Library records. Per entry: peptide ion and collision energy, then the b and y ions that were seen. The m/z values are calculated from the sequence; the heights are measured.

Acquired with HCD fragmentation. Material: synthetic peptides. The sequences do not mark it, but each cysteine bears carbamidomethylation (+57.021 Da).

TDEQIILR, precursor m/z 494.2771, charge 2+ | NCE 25
175.119 227 y(1)+
217.082 737 b(2)+
257.689 5 y(4)++
288.203 406 y(2)+
321.719 25 y(5)++
346.124 225 b(3)+
386.240 75 y(6)++
401.287 758 y(3)+
443.753 35 y(7)++
474.183 241 b(4)+
514.371 696 y(4)+
587.267 166 b(5)+
642.430 624 y(5)+
700.351 69 b(6)+
771.472 999 y(6)+
813.435 21 b(7)+
886.499 242 y(7)+

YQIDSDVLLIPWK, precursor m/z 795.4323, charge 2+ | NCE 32
147.113 55 y(1)+
292.129 513 b(2)+
333.192 145 y(2)+
405.213 44 b(3)+
430.245 999 y(3)+
520.240 22 b(4)+
543.329 132 y(4)+
656.413 35 y(5)+
722.299 20 b(6)+
769.497 37 y(6)+
821.368 29 b(7)+
934.452 38 b(8)+
1047.536 27 b(9)+
1185.651 42 y(10)+
1298.735 48 y(11)+

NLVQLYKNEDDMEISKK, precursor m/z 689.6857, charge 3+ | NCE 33
147.113 140 y(1)+
228.134 999 b(2)+
275.208 113 y(2)+
327.203 398 b(3)+
362.240 210 y(3)+
368.207 20 y(6)++
425.721 20 y(7)++
455.261 41 b(4)+
475.324 138 y(4)+
483.234 20 y(8)++
568.345 36 b(5)+
604.366 93 y(5)+
604.777 15 y(10)++
668.824 131 y(11)++
731.409 54 b(6)+
735.407 120 y(6)+
750.356 183 y(12)++
806.898 241 y(13)++
850.434 122 y(7)+
853.409 64 b(14)++
870.927 235 y(14)++
920.461 485 y(15)++
965.461 101 y(8)+
977.004 23 y(16)++
1094.503 58 y(9)+
1208.546 185 y(10)+
1332.643 10 b(11)+
1336.641 85 y(11)+
1499.705 49 y(12)+
1612.789 20 y(13)+

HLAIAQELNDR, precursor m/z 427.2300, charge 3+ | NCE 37
175.119 663 y(1)+
251.150 999 b(2)+
253.658 29 b(5)++
259.140 12 y(4)++
290.146 137 y(2)+
322.187 850 b(3)+
404.189 524 y(3)+
435.271 685 b(4)+
506.309 269 b(5)+
517.273 592 y(4)+
634.367 66 b(6)+
646.315 379 y(5)+
763.410 17 b(7)+
774.374 46 y(6)+
845.411 7 y(7)+

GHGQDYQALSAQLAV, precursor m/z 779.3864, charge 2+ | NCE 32
118.086 104 y(1)+
189.123 330 y(2)+
195.088 248 b(2)+
252.109 46 b(3)+
302.207 124 y(3)+
380.168 98 b(4)+
393.662 179 b(7)++
429.180 655 b(8)++
430.266 63 y(4)+
485.723 438 b(9)++
495.195 204 b(5)+
529.239 471 b(10)++
564.757 158 b(11)++
628.786 222 b(12)++
658.258 253 b(6)+
685.328 196 b(13)++
786.317 552 b(7)+
857.354 999 b(8)+
970.438 968 b(9)+
1057.470 271 b(10)+
1128.507 363 b(11)+
1256.565 490 b(12)+
1369.650 28 b(13)+
1440.687 22 b(14)+

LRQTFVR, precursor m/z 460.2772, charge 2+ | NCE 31
175.119 999 y(1)+
250.153 19 b(4)++
270.192 186 b(2)+
274.187 68 y(2)+
323.687 27 b(5)++
325.685 9 y(5)++
373.221 21 b(6)++
398.251 32 b(3)+
403.735 127 y(6)++
421.256 113 y(3)+
499.299 150 b(4)+
522.303 263 y(4)+
646.367 516 b(5)+
650.362 641 y(5)+
745.436 464 b(6)+

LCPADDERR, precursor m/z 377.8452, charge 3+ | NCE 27
166.114 23 y(2)++
175.119 108 y(1)+
230.635 69 y(3)++
274.122 73 b(2)+
288.148 32 y(4)++
331.220 40 y(2)+
381.180 45 y(6)++
429.707 999 y(7)++
509.722 124 y(8)++

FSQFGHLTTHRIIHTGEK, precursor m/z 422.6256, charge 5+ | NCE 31
147.113 821 y(1)+
167.092 156 y(3)++
235.108 119 b(2)+
286.145 86 y(5)++
333.177 397 y(3)+
434.225 560 y(4)+
469.269 85 y(12)+++
514.955 517 y(13)+++
533.962 500 y(14)+++
545.809 164 y(9)++
571.283 490 y(5)+
582.985 999 y(15)+++
596.333 382 y(10)++
646.857 736 y(11)++
684.367 174 y(6)+
703.399 683 y(12)++
800.439 143 y(14)++